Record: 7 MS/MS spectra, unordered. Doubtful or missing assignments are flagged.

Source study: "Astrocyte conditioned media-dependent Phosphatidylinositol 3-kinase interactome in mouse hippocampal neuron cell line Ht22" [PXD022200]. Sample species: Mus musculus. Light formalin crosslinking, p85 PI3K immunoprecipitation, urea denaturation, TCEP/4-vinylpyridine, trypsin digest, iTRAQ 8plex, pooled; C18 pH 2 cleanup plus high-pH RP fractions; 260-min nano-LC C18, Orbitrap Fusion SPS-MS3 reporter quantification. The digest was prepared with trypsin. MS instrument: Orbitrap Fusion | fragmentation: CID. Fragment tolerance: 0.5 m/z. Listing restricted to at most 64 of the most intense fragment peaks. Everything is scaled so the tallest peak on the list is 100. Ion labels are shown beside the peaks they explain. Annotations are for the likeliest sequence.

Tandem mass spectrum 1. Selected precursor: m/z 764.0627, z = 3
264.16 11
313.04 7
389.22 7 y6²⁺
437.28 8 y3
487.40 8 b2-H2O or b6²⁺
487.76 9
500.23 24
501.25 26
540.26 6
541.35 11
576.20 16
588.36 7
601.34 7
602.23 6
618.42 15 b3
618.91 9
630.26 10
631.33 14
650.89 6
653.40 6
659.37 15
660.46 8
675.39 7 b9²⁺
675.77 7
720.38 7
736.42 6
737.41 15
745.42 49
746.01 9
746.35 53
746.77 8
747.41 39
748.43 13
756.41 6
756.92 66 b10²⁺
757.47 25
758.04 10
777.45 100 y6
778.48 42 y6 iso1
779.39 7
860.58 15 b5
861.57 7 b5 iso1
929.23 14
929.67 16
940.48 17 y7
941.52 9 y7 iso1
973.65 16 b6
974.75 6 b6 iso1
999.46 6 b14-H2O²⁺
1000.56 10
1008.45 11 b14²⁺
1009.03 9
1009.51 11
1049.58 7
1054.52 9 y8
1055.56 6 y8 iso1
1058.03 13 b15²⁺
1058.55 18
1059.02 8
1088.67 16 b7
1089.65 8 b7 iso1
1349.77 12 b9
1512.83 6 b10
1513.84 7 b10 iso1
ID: (+304.21)-EALELLDFNYPDQYVR isolated at M+1 [90%]
Chemical formula: C98[13C]7H157N24[15N]O32
Theoretical neutral mass: 2288.1632 Da
Source protein: Phosphatidylinositol 4,5-bisphosphate 3-kinase catalytic subunit beta isoform (Pik3cb, Q8BTI9)
Order not fixed by the main ion series: E1-L3, E4-L5, P11-Q13

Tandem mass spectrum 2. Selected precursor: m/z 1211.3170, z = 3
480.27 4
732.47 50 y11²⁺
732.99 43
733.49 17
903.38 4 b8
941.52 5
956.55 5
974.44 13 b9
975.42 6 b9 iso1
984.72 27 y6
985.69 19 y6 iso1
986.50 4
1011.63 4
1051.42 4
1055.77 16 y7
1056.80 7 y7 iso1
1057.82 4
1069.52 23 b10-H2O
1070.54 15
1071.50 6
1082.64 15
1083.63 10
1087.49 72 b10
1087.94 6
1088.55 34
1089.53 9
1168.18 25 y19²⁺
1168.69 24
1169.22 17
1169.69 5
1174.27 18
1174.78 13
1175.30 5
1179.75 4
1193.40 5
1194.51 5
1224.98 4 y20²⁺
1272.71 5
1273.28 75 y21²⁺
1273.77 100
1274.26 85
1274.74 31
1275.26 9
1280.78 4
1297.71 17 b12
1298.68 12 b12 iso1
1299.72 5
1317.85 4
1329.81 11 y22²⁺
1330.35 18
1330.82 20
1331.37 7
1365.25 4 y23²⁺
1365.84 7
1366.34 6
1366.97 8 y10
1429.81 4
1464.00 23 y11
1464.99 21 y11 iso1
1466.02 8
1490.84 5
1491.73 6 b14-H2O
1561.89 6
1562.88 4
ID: TEADTEQQALPLPDLAEQFAPPDVAPPLLIK(+304.21) [90%]
Chemical formula: C158[13C]7H263N38[15N]O52
Theoretical neutral mass: 3630.9339 Da
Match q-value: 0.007
Source protein: Phosphatidylinositol 3-kinase regulatory subunit alpha (Pik3r1, P26450)
Order not fixed by the main ion series: T1-Q8, P13-A20, P22-V24, P26-K31

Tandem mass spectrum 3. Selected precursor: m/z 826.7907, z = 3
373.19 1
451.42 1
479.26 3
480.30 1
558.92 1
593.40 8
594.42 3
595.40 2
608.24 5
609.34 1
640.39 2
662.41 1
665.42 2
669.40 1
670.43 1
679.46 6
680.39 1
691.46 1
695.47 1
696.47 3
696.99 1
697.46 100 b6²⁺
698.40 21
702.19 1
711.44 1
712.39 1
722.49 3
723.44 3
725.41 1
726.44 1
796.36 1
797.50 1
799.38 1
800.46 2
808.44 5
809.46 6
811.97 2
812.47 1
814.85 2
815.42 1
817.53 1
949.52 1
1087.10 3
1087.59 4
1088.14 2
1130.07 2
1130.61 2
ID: (+304.21)-K(+304.21)LHEYN(+0.98)TQFQEK(+304.21) [25%]; (+304.21)-K(+304.21)LHEYNTQ(+0.98)FQEK(+304.21) [25%]; (+304.21)-K(+304.21)LHEYNTQFQ(+0.98)EK(+304.21) [20%]; (+304.21)-K(+304.21)LHEYNTQFQEK(+304.21) isolated at M+1 [20%]
Source protein: Phosphatidylinositol 3-kinase regulatory subunit alpha (Pik3r1, P26450)

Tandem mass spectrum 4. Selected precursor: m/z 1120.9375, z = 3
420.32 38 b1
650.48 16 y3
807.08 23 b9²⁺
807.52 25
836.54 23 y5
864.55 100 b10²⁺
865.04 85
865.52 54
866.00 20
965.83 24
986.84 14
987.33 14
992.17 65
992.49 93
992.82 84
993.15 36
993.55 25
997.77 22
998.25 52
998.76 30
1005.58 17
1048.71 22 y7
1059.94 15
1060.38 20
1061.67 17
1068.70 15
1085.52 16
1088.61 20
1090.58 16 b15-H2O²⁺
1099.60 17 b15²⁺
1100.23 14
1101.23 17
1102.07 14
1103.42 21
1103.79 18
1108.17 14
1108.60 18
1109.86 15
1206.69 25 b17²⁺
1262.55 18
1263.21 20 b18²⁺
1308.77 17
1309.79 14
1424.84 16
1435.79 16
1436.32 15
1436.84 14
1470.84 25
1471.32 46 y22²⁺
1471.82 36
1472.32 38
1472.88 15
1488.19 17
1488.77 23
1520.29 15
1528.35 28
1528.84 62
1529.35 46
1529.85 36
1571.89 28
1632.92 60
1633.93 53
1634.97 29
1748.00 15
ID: (+304.21)-N(+0.98)GFIQSLK(+304.21)DDPSQSAN(+0.98)VLGEAQK(+304.21) [30%]; (+304.21)-N(+0.98)GFIQSLK(+304.21)DDPSQ(+0.98)SANVLGEAQK(+304.21) [20%]; (+304.21)-N(+0.98)GFIQ(+0.98)SLK(+304.21)DDPSQSANVLGEAQK(+304.21) [5%]; (+304.21)-N(+0.98)GFIQSLK(+304.21)DDPSQSANVLGEAQK(+304.21) isolated at M+1 [5%]

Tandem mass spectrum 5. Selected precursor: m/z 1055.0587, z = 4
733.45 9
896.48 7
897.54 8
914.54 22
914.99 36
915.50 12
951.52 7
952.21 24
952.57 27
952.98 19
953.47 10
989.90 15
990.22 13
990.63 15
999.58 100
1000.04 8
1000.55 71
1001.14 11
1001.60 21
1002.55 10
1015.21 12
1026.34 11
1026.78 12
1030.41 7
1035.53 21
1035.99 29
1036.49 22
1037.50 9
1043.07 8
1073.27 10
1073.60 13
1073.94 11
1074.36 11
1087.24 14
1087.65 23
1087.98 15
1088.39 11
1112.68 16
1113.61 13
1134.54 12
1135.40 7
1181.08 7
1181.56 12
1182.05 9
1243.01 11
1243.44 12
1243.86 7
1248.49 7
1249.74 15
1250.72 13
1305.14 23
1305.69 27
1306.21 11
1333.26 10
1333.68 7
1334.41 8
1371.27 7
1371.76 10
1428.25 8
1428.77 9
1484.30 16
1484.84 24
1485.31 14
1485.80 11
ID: unassigned

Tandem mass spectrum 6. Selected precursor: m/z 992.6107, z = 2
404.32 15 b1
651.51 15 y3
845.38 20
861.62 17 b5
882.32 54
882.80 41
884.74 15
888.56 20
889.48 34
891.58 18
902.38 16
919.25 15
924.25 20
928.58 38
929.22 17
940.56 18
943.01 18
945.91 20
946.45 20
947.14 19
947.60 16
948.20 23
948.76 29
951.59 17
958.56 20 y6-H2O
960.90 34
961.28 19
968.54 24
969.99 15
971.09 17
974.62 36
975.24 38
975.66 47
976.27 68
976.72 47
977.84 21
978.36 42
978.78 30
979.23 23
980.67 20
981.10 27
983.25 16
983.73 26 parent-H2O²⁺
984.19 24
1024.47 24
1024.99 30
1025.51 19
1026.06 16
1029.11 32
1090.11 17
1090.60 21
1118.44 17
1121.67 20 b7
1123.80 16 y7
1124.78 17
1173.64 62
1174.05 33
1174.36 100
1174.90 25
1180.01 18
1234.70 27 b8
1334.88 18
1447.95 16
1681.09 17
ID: (+304.21)-VLTQDFLIVISK(+304.21) [35%]

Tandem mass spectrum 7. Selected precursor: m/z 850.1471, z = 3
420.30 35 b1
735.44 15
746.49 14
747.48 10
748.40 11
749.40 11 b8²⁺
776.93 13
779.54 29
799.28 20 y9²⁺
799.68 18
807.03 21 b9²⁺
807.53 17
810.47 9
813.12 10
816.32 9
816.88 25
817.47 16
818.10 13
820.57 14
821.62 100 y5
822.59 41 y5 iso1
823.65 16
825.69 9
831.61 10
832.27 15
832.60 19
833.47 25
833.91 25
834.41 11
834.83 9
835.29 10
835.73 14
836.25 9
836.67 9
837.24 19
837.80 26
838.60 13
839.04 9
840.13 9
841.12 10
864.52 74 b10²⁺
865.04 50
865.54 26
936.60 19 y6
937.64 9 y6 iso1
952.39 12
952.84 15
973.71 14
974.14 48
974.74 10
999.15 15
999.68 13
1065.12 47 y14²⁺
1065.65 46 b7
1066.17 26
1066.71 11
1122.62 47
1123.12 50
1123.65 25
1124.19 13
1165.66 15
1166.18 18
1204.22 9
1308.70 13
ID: (+304.21)-N(+0.98)GFIQSLK(+304.21)DDPSVSK(+304.21) [90%]
Chemical formula: C92[13C]21H186N27[15N]3O35
Theoretical neutral mass: 2547.4312 Da
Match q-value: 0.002
Source protein: Immunoglobulin G-binding protein A (spa, P38507)
Order not fixed by the main ion series: G2-S6, P11-K15